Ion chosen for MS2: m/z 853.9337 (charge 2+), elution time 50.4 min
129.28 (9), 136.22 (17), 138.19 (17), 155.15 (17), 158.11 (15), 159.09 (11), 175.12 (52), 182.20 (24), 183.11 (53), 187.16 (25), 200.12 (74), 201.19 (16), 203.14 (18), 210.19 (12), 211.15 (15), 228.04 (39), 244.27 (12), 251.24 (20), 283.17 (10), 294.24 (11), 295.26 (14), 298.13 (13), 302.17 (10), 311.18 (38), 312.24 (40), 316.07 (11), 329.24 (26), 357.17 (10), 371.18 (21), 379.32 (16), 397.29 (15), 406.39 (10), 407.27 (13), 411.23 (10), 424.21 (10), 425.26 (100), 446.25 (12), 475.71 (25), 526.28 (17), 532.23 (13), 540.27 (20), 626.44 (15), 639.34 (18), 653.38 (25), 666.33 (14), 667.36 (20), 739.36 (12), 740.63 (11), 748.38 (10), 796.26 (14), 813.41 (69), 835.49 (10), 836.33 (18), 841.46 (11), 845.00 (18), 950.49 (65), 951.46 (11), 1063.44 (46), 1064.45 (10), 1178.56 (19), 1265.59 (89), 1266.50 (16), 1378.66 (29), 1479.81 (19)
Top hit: QVTLSDLHC[+57.0215]LDLHR
Probability: 0.99
Close rivals: none
Formula: C72H119N23O23S
Precursor error: -2.4 ppm
Source protein: Kelch domain-containing protein 4 (KLHDC4, Q8TBB5)
Position in protein: 457-470
Fragment annotation: y1-NH3 at 158.11 | y1 at 175.12 | a2 at 200.12 | b2-H2O at 210.19 | b2-NH3 at 211.15 | b2 at 228.04 | y2-H2O at 294.24 | b3-H2O at 311.18 | y2 at 312.24 | b3 at 329.24 | y3-H2O at 407.27 | b4-H2O at 424.21 | y3 at 425.26 | y7^2 at 475.71 | y8^2 at 532.23 | y4 at 540.27 | y5 at 653.38 | b7-H2O at 739.36 | y12^2 at 740.63 | y6 at 813.41 | p-H2O^2 at 845.00 | y7 at 950.49 | y7 M+1 at 951.46 | y8 at 1063.44 | y8 M+1 at 1064.45 | y9 at 1178.56 | y10 at 1265.59 | y10 M+1 at 1266.50 | y11 at 1378.66 | y12 at 1479.81

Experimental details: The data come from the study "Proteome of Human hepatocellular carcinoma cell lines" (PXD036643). Sample species: Homo sapiens. The sample: run type: fraction series; strain: HCCLM3; material: cultured cells; health: hepatocellular carcinoma; medium: DMEM with 10% fetal bovine serum; extract: whole-cell lysate tryptic peptides, high-pH reversed-phase fractionated; fraction: 5. Proteolysis: trypsin. Spectra were acquired by HCD fragmentation; the instrument was Q Exactive HF. The fragment scans are low resolution (about ±0.5 m/z).